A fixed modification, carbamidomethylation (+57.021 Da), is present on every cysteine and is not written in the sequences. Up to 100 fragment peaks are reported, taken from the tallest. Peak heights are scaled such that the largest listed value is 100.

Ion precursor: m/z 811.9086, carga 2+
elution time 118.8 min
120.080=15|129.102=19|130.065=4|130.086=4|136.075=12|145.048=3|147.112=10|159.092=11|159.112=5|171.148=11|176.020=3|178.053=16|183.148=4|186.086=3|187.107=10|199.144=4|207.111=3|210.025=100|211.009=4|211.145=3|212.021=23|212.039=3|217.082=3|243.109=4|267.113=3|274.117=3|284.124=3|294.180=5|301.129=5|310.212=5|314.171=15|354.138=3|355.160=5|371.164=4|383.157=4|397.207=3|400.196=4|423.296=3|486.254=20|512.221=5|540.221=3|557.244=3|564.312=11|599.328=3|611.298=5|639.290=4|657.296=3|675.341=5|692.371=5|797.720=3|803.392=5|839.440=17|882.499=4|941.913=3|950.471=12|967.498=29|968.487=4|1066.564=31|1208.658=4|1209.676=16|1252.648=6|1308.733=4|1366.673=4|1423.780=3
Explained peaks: {"120.080": "F immonium", "129.102": "y1-H2O", "130.086": "y1-NH3", "147.112": "y1", "159.092": "W immonium", "294.180": "y2", "354.138": "b4-NH3", "371.164": "b4", "400.196": "int. NWV", "540.221": "b5-NH3", "557.244": "b5", "564.312": "y5", "639.290": "b6-NH3", "675.341": "y6-NH3", "692.371": "y6", "803.392": "p-NH3 2+", "839.440": "y7", "950.471": "y8-NH3", "967.498": "y8", "1066.564": "y9", "1252.648": "y10", "1366.673": "y11"}
Interpretation: AGQNWVQFQGNVFK
Match confidence: 99%
Molecular formula: C75H107N21O20; Monoisotopic mass: 1621.8001 Da; Organism: Arabidopsis thaliana; Precursor neutral mass: 1621.803 Da

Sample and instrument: Origin (species): Arabidopsis thaliana. Co-immunoprecipitation proteomics in Arabidopsis flower buds to identify partners of the cytosolic RNA exosome. GFP-tagged RST1, RIPR, RRP41, RRP45B/CER7 and RRP45A were used as baits, compared with control IPs (wild type or free GFP with anti-GFP antibodies, and anti-HA IPs). Sample details: strain: Col-0; material: flower buds. Proteins were proteolysed with trypsin. Instrument = Q Exactive.